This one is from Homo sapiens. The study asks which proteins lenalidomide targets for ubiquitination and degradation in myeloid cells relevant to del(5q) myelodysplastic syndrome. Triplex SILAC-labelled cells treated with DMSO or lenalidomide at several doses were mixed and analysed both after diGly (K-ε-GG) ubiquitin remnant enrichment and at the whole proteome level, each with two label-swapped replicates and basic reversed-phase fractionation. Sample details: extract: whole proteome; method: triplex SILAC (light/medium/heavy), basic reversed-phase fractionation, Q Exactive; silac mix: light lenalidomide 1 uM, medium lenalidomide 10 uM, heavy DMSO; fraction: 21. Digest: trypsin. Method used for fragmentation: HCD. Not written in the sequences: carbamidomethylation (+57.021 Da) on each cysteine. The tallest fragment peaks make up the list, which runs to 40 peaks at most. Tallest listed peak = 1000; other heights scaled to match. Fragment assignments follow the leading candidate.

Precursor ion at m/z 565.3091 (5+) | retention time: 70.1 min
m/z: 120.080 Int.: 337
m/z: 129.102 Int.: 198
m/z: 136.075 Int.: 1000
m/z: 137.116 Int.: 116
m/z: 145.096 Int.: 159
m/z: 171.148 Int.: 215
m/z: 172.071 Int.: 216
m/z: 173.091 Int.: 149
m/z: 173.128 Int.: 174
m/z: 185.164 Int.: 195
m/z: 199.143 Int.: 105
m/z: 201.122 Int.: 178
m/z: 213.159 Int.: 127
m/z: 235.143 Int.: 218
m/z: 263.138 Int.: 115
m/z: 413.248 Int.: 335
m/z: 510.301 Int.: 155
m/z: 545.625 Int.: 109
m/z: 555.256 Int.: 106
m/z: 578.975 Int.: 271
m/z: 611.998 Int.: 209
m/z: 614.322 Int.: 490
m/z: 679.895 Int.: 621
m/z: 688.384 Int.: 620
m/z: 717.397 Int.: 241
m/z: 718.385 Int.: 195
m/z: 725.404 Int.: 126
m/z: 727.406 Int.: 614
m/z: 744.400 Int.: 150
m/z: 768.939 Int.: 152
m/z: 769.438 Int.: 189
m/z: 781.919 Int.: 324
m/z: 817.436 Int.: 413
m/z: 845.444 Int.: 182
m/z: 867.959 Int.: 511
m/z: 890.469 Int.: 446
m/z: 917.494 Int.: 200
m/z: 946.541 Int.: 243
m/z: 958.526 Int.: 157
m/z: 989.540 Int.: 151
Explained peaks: 129.102 -> y1-H2O, 136.075 -> Imm-Y, 145.096 -> int TA-CO, 171.148 -> int VV-CO, 173.091 -> int TA, 173.128 -> int VT-CO, 199.143 -> int VV, 201.122 -> int VT, 235.143 -> int YV-CO, 263.138 -> int YV, 555.256 -> y5, 578.975 -> y16³⁺, 611.998 -> y17³⁺, 614.322 -> b5, 717.397 -> y13²⁺, 727.406 -> b6, 781.919 -> y14²⁺, 817.436 -> y15²⁺, 867.959 -> y16²⁺, 890.469 -> b7, 917.494 -> y17²⁺, 989.540 -> b8
First choice: NTRLEIYVVTAEGLRPVKEVGMYGK
Conf.: very likely
Close rivals: none
Mods: none | Formula: C126H208N34O37S | Precursor mass error: -2.4 ppm | Bonds covered: 9 of 24 | Protein match: DNA damage-binding protein 1 (DDB1, Q16531) | Protein positions: 36-60 | Stretches of unproven order: N1-E5, G13-V20, G21-K25